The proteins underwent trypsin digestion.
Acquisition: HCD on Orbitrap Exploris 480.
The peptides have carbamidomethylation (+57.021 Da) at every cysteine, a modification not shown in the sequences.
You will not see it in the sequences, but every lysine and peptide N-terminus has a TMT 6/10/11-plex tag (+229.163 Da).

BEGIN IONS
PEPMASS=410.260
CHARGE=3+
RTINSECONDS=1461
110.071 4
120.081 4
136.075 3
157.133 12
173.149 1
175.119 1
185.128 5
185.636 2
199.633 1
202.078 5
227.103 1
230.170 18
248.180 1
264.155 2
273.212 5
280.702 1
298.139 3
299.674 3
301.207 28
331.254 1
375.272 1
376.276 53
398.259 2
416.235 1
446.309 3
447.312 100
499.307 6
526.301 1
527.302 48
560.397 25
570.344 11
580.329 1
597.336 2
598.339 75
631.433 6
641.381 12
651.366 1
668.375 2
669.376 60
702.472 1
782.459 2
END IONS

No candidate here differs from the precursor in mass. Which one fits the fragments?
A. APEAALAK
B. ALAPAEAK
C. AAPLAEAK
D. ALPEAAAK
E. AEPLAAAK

A, APEAALAK. Compare the matched b and y ions: 12 for A, 4 for B, 4 for C, 4 for D and 6 for E.

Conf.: confident, 99%
Identified fragments:
ion	m/z
y1	376.276
y2	447.312
y3	560.397
y3++	280.702
y4	631.433
y5	702.472
b1	301.207
b2	398.259
b3	527.302
b4	598.339
b5	669.376
b6	782.459
b4-H2O	580.329
b5-H2O	651.366
a1	273.212
a3	499.307
a4	570.344
a5	641.381
int. AL-CO	157.133
int. AL	185.128
int. PE	227.103
int. PEA	298.139
intact tag	230.170